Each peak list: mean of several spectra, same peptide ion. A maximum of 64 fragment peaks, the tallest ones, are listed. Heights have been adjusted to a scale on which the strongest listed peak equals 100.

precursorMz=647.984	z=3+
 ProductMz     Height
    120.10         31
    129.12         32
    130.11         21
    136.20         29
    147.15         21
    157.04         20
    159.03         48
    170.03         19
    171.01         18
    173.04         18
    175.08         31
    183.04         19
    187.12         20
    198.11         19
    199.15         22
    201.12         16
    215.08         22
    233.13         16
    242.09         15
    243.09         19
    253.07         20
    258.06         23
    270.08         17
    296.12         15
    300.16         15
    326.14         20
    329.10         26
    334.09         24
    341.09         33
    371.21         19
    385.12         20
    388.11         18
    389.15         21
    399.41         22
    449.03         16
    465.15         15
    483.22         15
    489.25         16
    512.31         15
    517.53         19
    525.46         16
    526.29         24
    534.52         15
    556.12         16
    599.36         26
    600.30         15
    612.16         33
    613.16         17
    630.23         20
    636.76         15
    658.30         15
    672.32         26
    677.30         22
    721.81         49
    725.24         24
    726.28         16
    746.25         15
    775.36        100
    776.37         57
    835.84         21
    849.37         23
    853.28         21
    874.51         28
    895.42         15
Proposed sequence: WM[Oxidation]DYIQNTVGAGTTLQK
Conf.: almost certain, 98%
Modifications: oxidation on M2; Formula: C85H132N22O28S; Intensity explained: 32%; Residues the ladder does not order: W1-M2, N7-T8, G10-T13, T14-Q16
Fragment ions:
147.15	y1
489.25	y4
775.36	y8
874.51	y9
334.09	b2
449.03	b3
612.16	b4
725.24	b5
853.28	b6
129.12	y1-18
371.21	y3-17
388.11	y8^2 or y3
159.03	imm. W
613.16	b4+i
776.37	y8+i

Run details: Sample: Zea mays. These are HCD spectra. Fragment masses are of low resolution, good to about 0.5 m/z.